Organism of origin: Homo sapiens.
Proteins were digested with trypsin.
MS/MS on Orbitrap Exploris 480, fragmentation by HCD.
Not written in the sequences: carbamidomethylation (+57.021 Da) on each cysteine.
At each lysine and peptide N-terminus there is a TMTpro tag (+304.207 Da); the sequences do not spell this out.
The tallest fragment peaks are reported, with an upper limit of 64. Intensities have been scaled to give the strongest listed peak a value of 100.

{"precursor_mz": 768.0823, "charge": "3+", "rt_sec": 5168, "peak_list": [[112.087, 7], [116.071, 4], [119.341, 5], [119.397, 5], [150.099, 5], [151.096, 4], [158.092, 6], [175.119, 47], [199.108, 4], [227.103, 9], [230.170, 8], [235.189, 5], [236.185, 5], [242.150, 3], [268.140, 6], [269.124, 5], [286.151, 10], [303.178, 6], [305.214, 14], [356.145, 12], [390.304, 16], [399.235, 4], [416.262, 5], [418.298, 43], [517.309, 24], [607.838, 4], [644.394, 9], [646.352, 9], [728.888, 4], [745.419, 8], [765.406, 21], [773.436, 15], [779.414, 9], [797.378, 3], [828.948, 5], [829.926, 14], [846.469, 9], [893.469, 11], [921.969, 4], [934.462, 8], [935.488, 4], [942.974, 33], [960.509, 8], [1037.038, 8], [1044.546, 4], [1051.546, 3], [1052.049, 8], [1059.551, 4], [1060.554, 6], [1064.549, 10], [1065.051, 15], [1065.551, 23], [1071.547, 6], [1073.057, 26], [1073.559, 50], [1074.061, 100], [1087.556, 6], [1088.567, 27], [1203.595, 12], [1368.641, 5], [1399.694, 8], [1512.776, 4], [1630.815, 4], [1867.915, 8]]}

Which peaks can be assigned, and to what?
| m/z | ion |
|---|---|
| 112.09 | Imm-R-NH3 |
| 158.09 | y1-NH3 |
| 175.12 | y1 |
| 199.11 | internal PE-CO |
| 227.10 | internal PE |
| 242.15 | internal LQ |
| 286.15 | y2-NH3 |
| 303.18 | y2 |
| 305.21 | intact tag |
| 356.15 | internal PEE |
| 390.30 | a1 |
| 399.24 | y3-NH3 |
| 416.26 | y3 |
| 418.30 | b1 |
| 517.31 | y4 |
| 607.84 | b8²⁺ |
| 644.39 | b3 |
| 646.35 | y5 |
| 728.89 | b10²⁺ |
| 745.42 | y6 |
| 765.41 | y13²⁺ |
| 773.44 | b4 |
| 779.41 | b11²⁺ |
| 828.95 | b12²⁺ |
| 829.93 | y14²⁺ |
| 846.47 | y7 |
| 893.47 | b13²⁺ |
| 934.46 | y16-NH3²⁺ |
| 935.49 | b14-NH3²⁺ |
| 942.97 | y16²⁺ |
| 960.51 | y8 |
| 1071.55 | y9-NH3 |
| 1088.57 | y9 |
| 1203.60 | y10 |
| 1399.69 | y12-NH3 |
| 1512.78 | y13-NH3 |
| 1867.92 | y16-NH3 |

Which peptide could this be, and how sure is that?
LPEELGRDQNTVETLQR
How sure: 0.99
Other candidates: none close